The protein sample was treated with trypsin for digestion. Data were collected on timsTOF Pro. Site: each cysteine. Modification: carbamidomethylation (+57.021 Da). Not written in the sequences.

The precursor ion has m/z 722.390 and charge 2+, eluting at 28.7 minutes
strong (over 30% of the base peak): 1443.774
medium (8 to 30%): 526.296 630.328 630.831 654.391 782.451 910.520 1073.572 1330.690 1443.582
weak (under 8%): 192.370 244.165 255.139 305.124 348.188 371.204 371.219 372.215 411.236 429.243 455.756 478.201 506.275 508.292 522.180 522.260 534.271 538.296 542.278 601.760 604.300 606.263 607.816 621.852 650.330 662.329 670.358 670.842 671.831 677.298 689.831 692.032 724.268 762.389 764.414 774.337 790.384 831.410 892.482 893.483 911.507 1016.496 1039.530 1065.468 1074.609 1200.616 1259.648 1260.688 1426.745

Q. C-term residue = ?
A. Residue: lysine (K).

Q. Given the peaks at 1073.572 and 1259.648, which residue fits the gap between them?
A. For a gap of 186.076, the match is tryptophan (W), with residue mass 186.079.

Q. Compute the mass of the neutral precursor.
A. 1442.765 Da, found by subtracting 1.00728 from the m/z and multiplying the difference by 2.

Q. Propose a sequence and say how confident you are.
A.
- LAWYQQKPGGAPK | 98%

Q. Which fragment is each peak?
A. 244.17 y2+, 255.14 y6-NH3++, 371.20 b3+, 411.24 internal QKPG, 429.24 y5+, 455.76 y9++, 506.28 a4+, 526.30 y6+, 534.27 b4+, 606.26 internal WYQQ, 630.33 y11++, 630.83 y11++ M+1, 654.39 y7+, 662.33 b5+, 762.39 a6+, 782.45 y8+, 790.38 b6+, 893.48 y9-NH3+, 910.52 y9+, 1073.57 y10+, 1200.62 b11+, 1259.65 y11+, 1330.69 y12+, 1443.77 precursor+

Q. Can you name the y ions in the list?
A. y2, y5, y6, y7, y8, y9, y10, y11 and y12.

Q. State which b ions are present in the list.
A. b3, b4, b5, b6 and b11.

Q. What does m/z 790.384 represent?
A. The peak at m/z 790.384 is the ion b6+, which here means the first 6 residues (LAWYQQ), charge 1+.